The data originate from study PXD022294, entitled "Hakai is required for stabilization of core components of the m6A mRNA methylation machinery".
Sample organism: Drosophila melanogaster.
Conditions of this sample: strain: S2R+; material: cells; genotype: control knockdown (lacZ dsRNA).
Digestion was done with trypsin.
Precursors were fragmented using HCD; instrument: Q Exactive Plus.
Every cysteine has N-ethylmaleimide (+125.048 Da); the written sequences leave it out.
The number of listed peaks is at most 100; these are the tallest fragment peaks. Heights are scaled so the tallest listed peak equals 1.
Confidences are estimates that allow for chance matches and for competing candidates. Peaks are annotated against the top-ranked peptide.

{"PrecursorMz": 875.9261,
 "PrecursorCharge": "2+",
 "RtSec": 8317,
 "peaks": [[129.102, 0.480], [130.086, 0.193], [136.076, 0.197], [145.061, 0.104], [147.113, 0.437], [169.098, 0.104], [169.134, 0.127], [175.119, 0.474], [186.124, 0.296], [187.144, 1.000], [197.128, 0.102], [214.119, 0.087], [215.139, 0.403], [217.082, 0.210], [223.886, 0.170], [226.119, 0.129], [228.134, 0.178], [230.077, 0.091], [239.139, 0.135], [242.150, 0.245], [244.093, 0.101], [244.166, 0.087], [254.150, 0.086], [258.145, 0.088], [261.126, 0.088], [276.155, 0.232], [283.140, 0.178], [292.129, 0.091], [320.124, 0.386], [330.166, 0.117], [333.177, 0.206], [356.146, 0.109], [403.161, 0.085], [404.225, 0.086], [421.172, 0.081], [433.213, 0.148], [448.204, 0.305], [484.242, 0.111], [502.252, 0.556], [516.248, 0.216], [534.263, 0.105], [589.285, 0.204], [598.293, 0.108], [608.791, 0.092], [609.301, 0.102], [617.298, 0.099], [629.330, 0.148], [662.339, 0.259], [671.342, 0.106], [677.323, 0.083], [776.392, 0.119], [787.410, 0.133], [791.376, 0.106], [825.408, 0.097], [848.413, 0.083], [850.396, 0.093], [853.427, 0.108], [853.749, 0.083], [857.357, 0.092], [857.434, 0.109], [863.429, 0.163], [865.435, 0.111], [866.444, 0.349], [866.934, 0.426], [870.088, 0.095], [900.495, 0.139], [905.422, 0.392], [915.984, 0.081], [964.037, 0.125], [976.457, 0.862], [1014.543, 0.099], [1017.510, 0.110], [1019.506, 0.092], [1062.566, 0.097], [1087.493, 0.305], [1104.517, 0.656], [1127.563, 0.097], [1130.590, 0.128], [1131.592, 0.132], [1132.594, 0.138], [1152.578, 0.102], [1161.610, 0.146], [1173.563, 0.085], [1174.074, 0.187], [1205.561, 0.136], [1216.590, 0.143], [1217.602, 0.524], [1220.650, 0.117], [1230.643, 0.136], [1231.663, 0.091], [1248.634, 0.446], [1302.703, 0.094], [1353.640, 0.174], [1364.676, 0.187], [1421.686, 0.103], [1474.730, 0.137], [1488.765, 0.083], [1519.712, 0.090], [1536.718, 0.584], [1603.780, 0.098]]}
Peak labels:
  129.10 y(1)-H2O
  130.09 y(1)-NH3
  147.11 y(1)
  187.14 a(2)
  197.13 b(2)-H2O
  215.14 b(2)
  242.15 internal LQ
  244.09 internal NE
  258.15 y(2)-H2O
  276.16 y(2)
  320.12 internal N[+0.9840]GF
  330.17 b(3)
  333.18 y(3)
  448.20 y(4)
  516.25 b(5)-H2O
  609.30 y(11)^2+
  629.33 b(6)-H2O
  662.34 y(6)
  791.38 y(7)
  825.41 y(15)^2+
  905.42 y(8)
  976.46 y(9)
  1087.49 y(10)-NH3
  1104.52 y(10)
  1217.60 y(11)
  1364.68 y(12)
  1421.69 y(13)
  1536.72 y(14)
Putative peptide: TLN[+0.9840]GFLQANETIDGEK [near certain]
PTMs: deamidation on N3
Theoretical neutral mass: 1749.8421 Da
Protein match: Importin-9 (Ipo9, Q9VGP4)
Protein positions: 531-546
Organism: Drosophila melanogaster
Observed mass: 1749.838 Da